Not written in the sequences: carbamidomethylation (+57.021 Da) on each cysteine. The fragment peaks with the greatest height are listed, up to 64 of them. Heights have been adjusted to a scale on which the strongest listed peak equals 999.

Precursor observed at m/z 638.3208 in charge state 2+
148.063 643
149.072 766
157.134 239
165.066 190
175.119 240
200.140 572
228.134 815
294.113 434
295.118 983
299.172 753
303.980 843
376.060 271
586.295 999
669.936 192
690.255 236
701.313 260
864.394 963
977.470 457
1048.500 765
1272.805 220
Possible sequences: {"NLAIYDGPEQR": "confident"}
Calculated mass: 1274.6255 Da | Precursor mass error: +1.2 ppm | Intensity explained: 42% | Precursor neutral mass: 1274.627 Da | Order taken from the database: N1-L2, I4-D6, G7-Q10
Assignments:
175.119 → y1
200.140 → a2
228.134 → b2
299.172 → b3
586.295 → y5
977.470 → y8
1048.500 → y9

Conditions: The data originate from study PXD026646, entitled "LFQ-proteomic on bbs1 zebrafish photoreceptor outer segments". Sample origin: Danio rerio. Proteins were proteolysed with trypsin. Spectra were recorded on Q Exactive HF using HCD fragmentation.